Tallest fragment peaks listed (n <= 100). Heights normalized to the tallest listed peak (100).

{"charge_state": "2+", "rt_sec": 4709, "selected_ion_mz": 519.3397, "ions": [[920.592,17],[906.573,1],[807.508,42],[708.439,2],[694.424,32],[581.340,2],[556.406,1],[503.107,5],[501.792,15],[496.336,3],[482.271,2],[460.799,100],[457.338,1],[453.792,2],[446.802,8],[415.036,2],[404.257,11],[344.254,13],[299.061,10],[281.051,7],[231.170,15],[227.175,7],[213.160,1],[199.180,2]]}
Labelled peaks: 231.17 y2; 344.25 y3; 457.34 y4; 556.41 y5; 482.27 b4; 581.34 b5; 694.42 b6; 807.51 b7; 404.26 b7^2; 920.59 b8; 460.80 b8^2; 213.16 y2-H2O; 199.18 int(II-CO); 227.18 int(II)
Best hit: DPLRVIILV
Estimated probability: 0.80
Competing matches: IDPRVIILV, probability 0.15
More than one peptide fits the precursor and some of the fragments.
Precursor neutral mass: 1036.665 Da

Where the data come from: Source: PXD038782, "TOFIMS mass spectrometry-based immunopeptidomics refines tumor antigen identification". Taxonomy: Homo sapiens. Sample conditions: extract: HLA ligand immunoaffinity purification; method: Orbitrap Fusion Lumos DDA. Protease treatment was omitted before the peptides were measured. Fragmentation by CID.